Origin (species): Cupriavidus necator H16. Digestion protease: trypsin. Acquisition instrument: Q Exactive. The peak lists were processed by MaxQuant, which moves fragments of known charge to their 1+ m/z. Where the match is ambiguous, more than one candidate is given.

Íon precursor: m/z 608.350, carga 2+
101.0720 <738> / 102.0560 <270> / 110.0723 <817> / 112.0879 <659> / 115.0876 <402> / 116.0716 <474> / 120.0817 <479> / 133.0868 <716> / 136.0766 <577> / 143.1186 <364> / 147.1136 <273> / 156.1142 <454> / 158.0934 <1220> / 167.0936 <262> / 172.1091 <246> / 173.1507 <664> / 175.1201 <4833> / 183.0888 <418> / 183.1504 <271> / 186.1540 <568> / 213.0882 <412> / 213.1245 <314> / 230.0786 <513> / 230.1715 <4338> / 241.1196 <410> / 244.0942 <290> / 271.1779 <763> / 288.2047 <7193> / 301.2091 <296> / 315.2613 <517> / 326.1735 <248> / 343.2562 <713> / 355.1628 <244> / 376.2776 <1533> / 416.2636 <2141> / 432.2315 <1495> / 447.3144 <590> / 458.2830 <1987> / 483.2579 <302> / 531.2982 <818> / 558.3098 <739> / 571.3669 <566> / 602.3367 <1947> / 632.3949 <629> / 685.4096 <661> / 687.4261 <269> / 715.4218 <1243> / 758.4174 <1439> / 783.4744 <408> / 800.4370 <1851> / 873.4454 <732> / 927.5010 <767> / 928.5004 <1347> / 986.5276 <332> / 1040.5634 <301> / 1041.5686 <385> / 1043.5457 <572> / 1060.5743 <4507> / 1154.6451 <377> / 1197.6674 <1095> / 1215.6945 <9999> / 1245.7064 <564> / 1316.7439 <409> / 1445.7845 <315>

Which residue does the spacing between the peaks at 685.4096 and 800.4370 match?
With a residue mass of 115.0269, aspartate (D) matches the gap of 115.0274.

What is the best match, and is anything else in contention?
  [TMT6plex]-LDLNDQLR [0.99]

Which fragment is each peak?
y1 175.1201, y2 288.2047, y3 416.2636, y6 758.4174, y7 873.4454, b1 343.2562, b2 458.2830, b3 571.3669, b4 685.4096, b5 800.4370, b6 928.5004, y1-NH3 158.0934, y2-NH3 271.1779, a1 315.2613, precursor 1215.6945, immonium Q 101.0720, immonium R-NH3 112.0879, tag ion 230.1715

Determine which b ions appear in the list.
b1, b2, b3, b4, b5 and b6.

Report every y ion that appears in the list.
y1, y2, y3, y6 and y7.